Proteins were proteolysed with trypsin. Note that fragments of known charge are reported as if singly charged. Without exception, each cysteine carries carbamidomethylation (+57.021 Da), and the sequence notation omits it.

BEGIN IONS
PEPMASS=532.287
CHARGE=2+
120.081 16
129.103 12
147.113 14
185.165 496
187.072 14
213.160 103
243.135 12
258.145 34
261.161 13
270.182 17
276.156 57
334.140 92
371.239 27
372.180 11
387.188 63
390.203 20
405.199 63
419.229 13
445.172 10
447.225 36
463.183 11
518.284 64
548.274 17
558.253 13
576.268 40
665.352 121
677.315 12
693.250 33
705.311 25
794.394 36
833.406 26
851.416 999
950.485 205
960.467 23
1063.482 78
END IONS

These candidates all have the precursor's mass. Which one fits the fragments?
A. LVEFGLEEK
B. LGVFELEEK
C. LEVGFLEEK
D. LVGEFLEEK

D, peptide LVGEFLEEK.

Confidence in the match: confident
Identified fragments: 120.08 immonium F, 129.10 y1-H2O, 147.11 y1, 185.17 a2, 187.07 GE internal, 213.16 b2, 243.14 LE internal, 258.15 y2-H2O, 261.16 FL internal, 270.18 b3, 276.16 y2, 334.14 GEF internal, 372.18 LEE internal, 387.19 y3-H2O, 390.20 EFL internal, 405.20 y3, 447.23 GEFL internal, 518.28 y4, 665.35 y5, 794.39 y6, 833.41 y7-H2O, 851.42 y7, 950.49 y8